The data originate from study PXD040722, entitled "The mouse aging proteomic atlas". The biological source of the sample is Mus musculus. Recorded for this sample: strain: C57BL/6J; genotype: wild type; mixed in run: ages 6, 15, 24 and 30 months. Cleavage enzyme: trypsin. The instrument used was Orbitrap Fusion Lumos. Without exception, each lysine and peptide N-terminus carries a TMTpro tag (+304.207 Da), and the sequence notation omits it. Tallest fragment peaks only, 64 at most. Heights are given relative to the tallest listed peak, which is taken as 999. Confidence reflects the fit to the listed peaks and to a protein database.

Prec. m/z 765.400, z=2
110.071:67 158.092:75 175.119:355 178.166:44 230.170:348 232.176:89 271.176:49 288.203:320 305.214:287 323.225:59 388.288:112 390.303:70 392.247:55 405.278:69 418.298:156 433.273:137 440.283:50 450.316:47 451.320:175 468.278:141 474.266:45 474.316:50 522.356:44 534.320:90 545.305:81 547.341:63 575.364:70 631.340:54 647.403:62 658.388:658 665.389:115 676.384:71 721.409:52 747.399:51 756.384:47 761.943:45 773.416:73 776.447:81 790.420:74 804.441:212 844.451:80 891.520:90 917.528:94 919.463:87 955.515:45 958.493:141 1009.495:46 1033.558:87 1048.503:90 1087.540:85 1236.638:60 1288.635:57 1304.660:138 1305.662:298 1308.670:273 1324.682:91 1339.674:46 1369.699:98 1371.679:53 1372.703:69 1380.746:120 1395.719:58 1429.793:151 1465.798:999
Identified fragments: {"175.119": "y1 +R", "418.298": "b1 +L", "547.341": "b2 +E", "676.384": "b3 +E", "804.441": "b4 +Q", "917.528": "b5 +L", "158.092": "y1-NH3", "790.420": "y6-CH4SO", "919.463": "y7-CH4SO", "1048.503": "y8-CH4SO", "390.303": "a1", "776.447": "a4", "305.214": "intact tag"}
Match: LEEQLM(ox)QYR
How sure: 0.90
Runners-up: nothing close
Molecular formula: C60[13C]7H109N15[15N]2O21S | Calculated mass: 1528.7880 Da | Intensity explained: 21% | Source protein: Golgin subfamily A member 3 (Golga3, P55937) | Location: 158-166 | Organism: Mus musculus